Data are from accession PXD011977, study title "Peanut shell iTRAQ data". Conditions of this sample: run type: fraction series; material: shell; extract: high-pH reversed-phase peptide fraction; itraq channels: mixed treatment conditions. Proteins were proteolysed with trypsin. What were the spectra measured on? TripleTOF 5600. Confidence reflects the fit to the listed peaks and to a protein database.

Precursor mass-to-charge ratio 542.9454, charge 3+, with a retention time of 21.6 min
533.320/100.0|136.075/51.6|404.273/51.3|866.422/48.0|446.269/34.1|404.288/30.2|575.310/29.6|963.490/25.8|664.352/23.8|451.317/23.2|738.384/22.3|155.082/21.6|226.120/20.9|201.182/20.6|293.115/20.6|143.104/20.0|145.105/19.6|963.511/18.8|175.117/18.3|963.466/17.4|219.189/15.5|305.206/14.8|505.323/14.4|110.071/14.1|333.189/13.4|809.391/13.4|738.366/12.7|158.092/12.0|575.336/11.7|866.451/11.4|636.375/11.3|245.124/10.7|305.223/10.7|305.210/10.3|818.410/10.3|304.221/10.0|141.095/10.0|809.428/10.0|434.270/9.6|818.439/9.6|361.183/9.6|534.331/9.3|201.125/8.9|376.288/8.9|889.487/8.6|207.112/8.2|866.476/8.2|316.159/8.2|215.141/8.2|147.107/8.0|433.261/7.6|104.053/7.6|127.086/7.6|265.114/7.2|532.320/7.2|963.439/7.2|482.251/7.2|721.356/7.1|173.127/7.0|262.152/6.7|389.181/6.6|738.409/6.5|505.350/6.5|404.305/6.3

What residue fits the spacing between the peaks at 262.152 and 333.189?
The gap comes to 71.037. The residue that fits is alanine (A), residue mass 71.037.

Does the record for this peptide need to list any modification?
Yes. To be listed: an iTRAQ 8-plex tag on the N-terminus.

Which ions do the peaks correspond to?
mz,ion
175.117,y1+ +R
262.152,y2+ +S
333.189,y3+ +A
446.269,y4+ +I
575.310,y5+ +E
738.384,y6+ +Y
809.428,y7+ +A
866.422,y8+ +G
963.490,y9+ +P
482.251,y9++
404.288,b1+ +(itraq8)-V
533.320,b2+ +E
664.352,b3+ +M
818.439,b5+ +PG
889.487,b6+ +A
158.092,y1-NH3+
245.124,y2-NH3+
316.159,y3-NH3+
721.356,y6-NH3+
361.183,y6-NH3++
376.288,a1+
505.323,a2+
636.375,a3+
127.086,int PG-CO
155.082,int PG
226.120,int PGA
265.114,int YE-CO
293.115,int YE
389.181,int PGAY
104.053,imm(M)
136.075,imm(Y)
305.210,intact tag
534.331,b2+ M+1

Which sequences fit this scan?
- (itraq8)-VEMPGAYEIASR - 0.99

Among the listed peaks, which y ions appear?
y1, y2, y3, y4, y5, y6, y7, y8 and y9.

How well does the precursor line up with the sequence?
With a calculated m/z of 542.9536, the error comes to -15.1 ppm.